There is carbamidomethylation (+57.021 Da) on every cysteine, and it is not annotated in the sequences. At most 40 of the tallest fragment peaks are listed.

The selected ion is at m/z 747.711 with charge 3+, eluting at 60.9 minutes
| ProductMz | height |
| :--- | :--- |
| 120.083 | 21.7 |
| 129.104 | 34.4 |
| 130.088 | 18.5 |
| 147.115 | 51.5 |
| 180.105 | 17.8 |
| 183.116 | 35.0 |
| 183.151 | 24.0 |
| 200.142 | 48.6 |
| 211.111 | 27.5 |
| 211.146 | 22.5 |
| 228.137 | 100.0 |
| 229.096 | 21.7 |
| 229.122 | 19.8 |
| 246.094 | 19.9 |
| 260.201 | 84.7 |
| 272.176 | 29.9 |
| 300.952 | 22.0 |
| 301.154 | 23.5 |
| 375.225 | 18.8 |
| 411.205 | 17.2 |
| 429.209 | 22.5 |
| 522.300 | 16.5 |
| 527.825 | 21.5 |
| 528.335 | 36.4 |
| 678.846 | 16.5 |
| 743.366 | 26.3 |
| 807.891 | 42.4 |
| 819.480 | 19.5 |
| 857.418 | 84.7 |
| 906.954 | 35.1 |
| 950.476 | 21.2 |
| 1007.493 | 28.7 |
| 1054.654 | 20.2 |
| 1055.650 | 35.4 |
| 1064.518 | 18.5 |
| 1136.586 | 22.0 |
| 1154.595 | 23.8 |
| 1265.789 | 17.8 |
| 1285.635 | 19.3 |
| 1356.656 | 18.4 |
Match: LNNSVVEEAMNNFEKFDIK
Estimated confidence: high, 99%
Modified residues: none
Theoretical neutral mass: 2240.0783 Da
Backbone bonds with an ion: 14 of 18
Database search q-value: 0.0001
Precursor neutral mass: 2240.111 Da
Order taken from the database: N11-K15
Annotation: imm(F) = 120.083, y(1)-H2O = 129.104, y(1)-NH3 = 130.088, y(1) = 147.115, a(2) = 200.142, b(2)-NH3 = 211.111, b(2) = 228.137, NN internal = 229.096, VE internal = 229.122, MN internal = 246.094, y(2) = 260.201, NSV internal = 301.154, y(3) = 375.225, b(4)-H2O = 411.205, b(4) = 429.209, y(4) = 522.300, y(11)^2 = 678.846, y(12)^2 = 743.366, y(13)^2 = 807.891, y(14)^2 = 857.418, y(15)^2 = 906.954, y(16)^2 = 950.476, y(17)^2 = 1007.493, y(18)^2 = 1064.518, y(9)-H2O = 1136.586, y(9) = 1154.595, y(10) = 1285.635, y(11) = 1356.656

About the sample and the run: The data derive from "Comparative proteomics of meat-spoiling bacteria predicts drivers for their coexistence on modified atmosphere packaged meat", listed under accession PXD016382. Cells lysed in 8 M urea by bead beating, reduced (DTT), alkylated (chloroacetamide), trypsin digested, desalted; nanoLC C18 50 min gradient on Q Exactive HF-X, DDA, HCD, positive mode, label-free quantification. Recorded for this sample: material: bacterial cells; medium: meat simulation medium; time: exponential growth phase. Cleavage enzyme: trypsin. Measured on Q Exactive HF-X (HCD).